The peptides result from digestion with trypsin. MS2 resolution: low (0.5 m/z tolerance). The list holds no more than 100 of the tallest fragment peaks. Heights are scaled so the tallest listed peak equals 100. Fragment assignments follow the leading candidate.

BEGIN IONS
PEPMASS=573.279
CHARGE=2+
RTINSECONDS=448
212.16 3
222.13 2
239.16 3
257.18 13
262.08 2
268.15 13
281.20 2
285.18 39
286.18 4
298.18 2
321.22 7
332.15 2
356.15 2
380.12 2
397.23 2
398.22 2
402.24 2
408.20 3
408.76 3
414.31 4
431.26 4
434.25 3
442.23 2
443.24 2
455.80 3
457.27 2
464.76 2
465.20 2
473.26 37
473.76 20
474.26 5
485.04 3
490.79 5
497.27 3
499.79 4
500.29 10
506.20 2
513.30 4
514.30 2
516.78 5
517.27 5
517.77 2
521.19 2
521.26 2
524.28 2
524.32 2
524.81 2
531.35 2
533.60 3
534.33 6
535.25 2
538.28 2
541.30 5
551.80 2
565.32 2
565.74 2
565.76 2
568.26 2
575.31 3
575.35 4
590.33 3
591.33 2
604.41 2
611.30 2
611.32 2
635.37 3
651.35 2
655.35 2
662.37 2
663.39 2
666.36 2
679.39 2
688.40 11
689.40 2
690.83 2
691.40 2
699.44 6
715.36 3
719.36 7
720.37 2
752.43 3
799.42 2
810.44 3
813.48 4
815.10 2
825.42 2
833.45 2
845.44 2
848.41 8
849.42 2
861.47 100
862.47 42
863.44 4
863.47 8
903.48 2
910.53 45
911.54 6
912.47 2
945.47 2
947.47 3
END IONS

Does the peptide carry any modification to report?
No, none to report.

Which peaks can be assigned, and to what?
321.22 y3 +SSK, 534.33 y5 +NV, 635.37 y6 +T, 861.47 y8 +PE, 285.18 b2 +FH, 825.42 b7, 517.27 y5-NH3, 257.18 a2, 535.25 y5 M+1, 862.47 y8 M+1

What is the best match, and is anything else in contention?
FHPETNVSSK, highly likely, 95%

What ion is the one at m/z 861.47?
The peak at m/z 861.47 comes from y8, that is, the last 8 residues (PETNVSSK), charge 1+.

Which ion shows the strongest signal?
m/z 861.47, ion y8, the last 8 residues (PETNVSSK), charge 1+.

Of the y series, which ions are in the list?
y3, y5, y6 and y8.

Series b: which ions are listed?
b2 and b7.